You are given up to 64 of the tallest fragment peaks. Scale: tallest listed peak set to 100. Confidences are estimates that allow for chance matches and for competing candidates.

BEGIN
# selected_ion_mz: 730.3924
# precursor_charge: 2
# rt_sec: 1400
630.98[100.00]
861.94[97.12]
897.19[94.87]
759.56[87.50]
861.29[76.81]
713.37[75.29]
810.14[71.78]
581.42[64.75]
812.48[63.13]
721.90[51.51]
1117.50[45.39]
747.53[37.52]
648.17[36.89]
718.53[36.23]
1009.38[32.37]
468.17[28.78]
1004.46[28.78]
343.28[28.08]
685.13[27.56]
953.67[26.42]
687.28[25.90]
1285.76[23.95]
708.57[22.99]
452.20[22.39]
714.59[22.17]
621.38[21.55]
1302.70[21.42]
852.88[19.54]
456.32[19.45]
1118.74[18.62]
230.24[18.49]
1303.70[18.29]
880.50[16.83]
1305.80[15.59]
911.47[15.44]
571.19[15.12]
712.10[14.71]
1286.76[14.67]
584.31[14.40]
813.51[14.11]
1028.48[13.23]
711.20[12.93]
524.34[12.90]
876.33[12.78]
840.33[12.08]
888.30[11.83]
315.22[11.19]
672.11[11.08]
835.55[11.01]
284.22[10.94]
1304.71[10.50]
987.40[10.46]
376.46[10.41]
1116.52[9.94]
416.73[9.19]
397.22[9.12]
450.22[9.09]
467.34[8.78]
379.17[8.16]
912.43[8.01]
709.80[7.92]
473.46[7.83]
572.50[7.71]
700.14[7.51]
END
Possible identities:
1. [+229.1629]-ILQEVPC[+57.0215]TDR (prob. 99%)
Elemental formula: C59[13C]4H107N16[15N]O20S
Theoretical neutral mass: 1458.7704 Da
Error: -0.1 ppm
Matched intensity: 25%
Backbone bonds with an ion: 6 of 9
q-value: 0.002
From protein: tRNA (34-2'-O)-methyltransferase regulator WDR6 (WDR6, Q9NNW5)
Protein positions: 148-157
Precursor neutral mass: 1458.770 Da
Fragment assignments: 315.22 = a1 | 343.28 = b1 | 456.32 = b2 | 584.31 = b3 | 648.17 = y5 | 713.37 = b4 | 747.53 = y6 | 812.48 = b5 | 813.51 = b5 isotope | 876.33 = y7 | 987.40 = y8-NH3 | 1004.46 = y8 | 1117.50 = y9 | 1285.76 = b9 | 1286.76 = b9 isotope

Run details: The analysed material came from Homo sapiens. Sample conditions: material: cells (streptavidin-enriched proximity-labeled proteins); genotype: doxycycline-inducible AT1R-APEX overexpression; extract: biotin-streptavidin enrichment; method: TMT multiplexed labeling, Orbitrap. Peptides were produced with trypsin as the protease. Ion dissociation was performed by CID. The fragment scans are low resolution (about ±0.5 m/z).